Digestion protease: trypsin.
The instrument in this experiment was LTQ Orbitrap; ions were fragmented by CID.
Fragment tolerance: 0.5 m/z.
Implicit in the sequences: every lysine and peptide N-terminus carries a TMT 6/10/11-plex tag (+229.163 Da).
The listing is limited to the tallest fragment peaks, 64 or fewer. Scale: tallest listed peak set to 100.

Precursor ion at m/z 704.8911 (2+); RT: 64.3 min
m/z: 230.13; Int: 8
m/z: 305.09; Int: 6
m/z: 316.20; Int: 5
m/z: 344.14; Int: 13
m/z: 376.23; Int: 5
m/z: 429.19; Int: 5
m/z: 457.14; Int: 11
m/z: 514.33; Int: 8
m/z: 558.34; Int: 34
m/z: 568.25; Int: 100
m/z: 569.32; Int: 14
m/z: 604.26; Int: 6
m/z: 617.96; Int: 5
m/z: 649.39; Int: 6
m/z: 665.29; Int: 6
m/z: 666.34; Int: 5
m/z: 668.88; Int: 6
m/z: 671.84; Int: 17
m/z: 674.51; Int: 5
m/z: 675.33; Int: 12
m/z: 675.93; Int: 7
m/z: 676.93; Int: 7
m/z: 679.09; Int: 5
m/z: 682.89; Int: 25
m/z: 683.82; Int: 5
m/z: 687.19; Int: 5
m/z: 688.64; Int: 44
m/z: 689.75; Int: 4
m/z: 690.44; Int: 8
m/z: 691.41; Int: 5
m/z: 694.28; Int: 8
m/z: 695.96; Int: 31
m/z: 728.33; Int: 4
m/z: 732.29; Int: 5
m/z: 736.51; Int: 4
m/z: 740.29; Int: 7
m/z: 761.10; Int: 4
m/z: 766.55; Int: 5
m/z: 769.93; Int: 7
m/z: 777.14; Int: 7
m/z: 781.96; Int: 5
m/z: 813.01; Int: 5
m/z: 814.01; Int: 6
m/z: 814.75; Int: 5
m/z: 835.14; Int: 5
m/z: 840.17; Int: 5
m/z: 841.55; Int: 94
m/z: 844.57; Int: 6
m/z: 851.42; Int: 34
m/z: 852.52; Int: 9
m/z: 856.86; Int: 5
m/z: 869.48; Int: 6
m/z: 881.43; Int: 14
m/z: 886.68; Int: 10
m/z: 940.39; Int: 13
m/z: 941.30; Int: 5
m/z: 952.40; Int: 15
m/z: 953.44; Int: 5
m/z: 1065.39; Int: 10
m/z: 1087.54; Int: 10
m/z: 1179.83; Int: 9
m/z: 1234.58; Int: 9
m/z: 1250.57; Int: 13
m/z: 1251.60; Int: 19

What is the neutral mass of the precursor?
1407.768 Da. Working: subtract the proton mass 1.00728 from the m/z, then multiply by 2.

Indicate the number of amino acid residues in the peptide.
The peptide has 10 residues.

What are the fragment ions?
y4	568.25
y7 +PAD	851.42
y8 +T	952.40
y9 +L	1065.39
b1 +N	344.14
b2 +L	457.14
b3 +T	558.34
b6 +PAD	841.55
b7 +V	940.39
b8 +F	1087.54
b9 +F	1234.58
y2-NH3	305.09
y5-H2O	665.29
a1	316.20
a2	429.19
prec-H2O++	695.96
y4 isotope	569.32
y7 isotope	852.52
b7 isotope	941.30
y8 isotope	953.44

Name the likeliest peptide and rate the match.
1. NLTPADVFFR: secure, 99%

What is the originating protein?
Nuclear pore complex protein Nup133 (NUP133, Q8WUM0), residues 682 to 691.

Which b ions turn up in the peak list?
b1, b2, b3, b6, b7, b8 and b9.